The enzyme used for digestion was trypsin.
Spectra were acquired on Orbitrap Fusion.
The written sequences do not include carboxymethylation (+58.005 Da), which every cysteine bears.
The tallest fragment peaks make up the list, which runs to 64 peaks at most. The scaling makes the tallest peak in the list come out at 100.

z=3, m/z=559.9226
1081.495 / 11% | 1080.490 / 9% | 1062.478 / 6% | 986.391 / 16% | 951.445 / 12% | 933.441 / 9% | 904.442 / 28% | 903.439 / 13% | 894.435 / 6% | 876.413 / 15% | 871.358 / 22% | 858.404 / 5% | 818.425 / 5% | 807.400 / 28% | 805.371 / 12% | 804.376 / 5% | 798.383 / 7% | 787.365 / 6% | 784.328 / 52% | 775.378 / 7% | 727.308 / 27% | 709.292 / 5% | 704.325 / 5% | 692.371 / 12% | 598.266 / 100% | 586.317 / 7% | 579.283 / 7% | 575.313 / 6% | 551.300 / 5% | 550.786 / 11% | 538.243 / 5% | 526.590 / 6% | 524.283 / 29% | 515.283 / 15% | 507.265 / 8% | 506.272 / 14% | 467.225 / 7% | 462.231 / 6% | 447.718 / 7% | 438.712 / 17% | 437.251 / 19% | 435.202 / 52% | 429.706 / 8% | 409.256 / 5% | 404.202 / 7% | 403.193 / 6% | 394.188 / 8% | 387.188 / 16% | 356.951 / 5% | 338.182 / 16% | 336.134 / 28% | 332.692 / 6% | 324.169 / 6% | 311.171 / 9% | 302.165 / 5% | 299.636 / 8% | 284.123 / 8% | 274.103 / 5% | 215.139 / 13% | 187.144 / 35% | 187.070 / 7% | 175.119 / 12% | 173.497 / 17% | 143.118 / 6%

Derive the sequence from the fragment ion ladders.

The 3+ precursor ion, m/z 559.9226, has neutral mass 1676.746 Da.

y ladder, starting at 19.018 for water plus a proton, read from the C-terminus:
y1 175.119: +156.101 = R
y2 336.134: +161.015 = C(+58.01)
y3 435.202: +99.068 = V
y4 598.266: +163.064 = Y
y5 727.308: +129.042 = E
y6 784.328: +57.020 = G
y7 871.358: +87.030 = S
y8 986.391: +115.033 = D
How far from the last y ion to MH+? 691.36 = a gap, left open

The b series is read from the N-terminus and starts from a proton (1.007):
b ion 338.182: +337.175 = a gap, left open
b ion 437.251: +99.069 = V
b ion 524.283: +87.032 = S
b ion 692.371: +168.088 = maybe A + P; order not shown
b ion 807.400: +115.029 = D
b ion 894.435: +87.035 = S
b ion 951.445: +57.010 = G
b ion 1080.490: +129.045 = E

That gives <337.175>VS<168.088>DSGEYVCR; these steps do not settle the rest.

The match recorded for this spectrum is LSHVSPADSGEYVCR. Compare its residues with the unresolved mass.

LSH weighs 337.175, for the gap of 337.175.
PA weighs 168.090, for the gap of 168.088.
Its calculated mass is 1676.746 Da, and the precursor gives 1676.746.

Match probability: 99%
Explained peaks: 175.119 [y1], 187.070 [internal AD], 274.103 [internal ADS], 284.123 [internal PAD], 299.636 [y4^2+], 302.165 [b6-H2O^2+], 311.171 [b6^2+], 324.169 [internal SHV], 336.134 [y2], 338.182 [b3], 404.202 [b8^2+], 409.256 [a4], 435.202 [y3], 437.251 [b4], 438.712 [b9-H2O^2+], 447.718 [b9^2+], 467.225 [b10-H2O^2+], 506.272 [b5-H2O], 524.283 [b5], 598.266 [y4], 692.371 [b7], 709.292 [y5-H2O], 727.308 [y5], 784.328 [y6], 807.400 [b8], 871.358 [y7], 876.413 [b9-H2O], 894.435 [b9], 933.441 [b10-H2O], 951.445 [b10], 986.391 [y8], 1062.478 [b11-H2O], 1080.490 [b11], 1081.495 [b11 isotope]